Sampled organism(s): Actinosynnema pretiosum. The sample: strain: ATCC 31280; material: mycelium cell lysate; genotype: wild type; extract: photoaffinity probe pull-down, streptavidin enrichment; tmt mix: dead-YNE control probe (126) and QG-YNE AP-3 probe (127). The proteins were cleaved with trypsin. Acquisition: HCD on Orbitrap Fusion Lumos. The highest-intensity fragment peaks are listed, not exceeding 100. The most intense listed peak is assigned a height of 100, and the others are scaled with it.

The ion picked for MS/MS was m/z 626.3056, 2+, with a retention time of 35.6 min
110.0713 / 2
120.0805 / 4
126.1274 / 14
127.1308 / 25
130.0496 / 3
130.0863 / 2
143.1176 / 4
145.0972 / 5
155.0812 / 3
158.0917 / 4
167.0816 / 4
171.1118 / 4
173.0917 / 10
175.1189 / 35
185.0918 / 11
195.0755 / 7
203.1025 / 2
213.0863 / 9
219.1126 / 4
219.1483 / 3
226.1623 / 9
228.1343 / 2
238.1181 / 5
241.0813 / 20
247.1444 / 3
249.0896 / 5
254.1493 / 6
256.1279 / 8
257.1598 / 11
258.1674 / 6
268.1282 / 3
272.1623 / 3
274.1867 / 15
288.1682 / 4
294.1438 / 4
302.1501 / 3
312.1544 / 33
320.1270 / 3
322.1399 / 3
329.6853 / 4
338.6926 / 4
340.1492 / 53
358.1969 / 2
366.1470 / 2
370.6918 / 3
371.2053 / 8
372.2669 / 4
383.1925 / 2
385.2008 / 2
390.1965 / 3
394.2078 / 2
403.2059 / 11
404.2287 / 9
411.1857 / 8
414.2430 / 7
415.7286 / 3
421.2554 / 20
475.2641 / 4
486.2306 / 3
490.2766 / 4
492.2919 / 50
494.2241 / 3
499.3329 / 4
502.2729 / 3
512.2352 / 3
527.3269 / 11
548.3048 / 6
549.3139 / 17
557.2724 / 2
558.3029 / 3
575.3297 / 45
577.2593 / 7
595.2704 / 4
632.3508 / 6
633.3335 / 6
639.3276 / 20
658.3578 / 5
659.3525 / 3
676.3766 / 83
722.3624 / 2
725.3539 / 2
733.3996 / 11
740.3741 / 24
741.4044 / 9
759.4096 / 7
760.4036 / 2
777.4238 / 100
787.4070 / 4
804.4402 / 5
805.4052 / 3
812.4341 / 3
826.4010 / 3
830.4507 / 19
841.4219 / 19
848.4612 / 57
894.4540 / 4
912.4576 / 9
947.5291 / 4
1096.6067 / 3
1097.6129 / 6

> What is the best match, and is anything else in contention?
[Gln->pyro-Glu]-QEVATTM[Oxidation]AFVR
Confidence: 0.99

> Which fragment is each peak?
immonium F = 120.08; y1-NH3 = 158.09; y1 = 175.12; a2 = 213.09; b2 = 241.08; int VAT-H2O = 254.15; y2-NH3 = 257.16; int VAT = 272.16; y2 = 274.19; a3 = 312.15; int TM[Oxidation]A = 320.13; b3-H2O = 322.14; y6-CH4SO 2+ = 338.69; b3 = 340.15; int M[Oxidation]AF = 366.15; y6 2+ = 370.69; a4 = 383.19; y3-NH3 = 404.23; b4 = 411.19; y3 = 421.26; y4-NH3 = 475.26; y4 = 492.29; b5-H2O = 494.22; b5 = 512.24; y5-CH4SO = 575.33; b6-H2O = 595.27; y5 = 639.33; y6-CH4SO = 676.38; y6-H2O = 722.36; y6 = 740.37; y7-CH4SO = 777.42; y7 = 841.42; y8-CH4SO = 848.46; y8-H2O = 894.45; y8 = 912.46; y9-CH4SO = 947.53

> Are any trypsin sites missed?
No site was missed.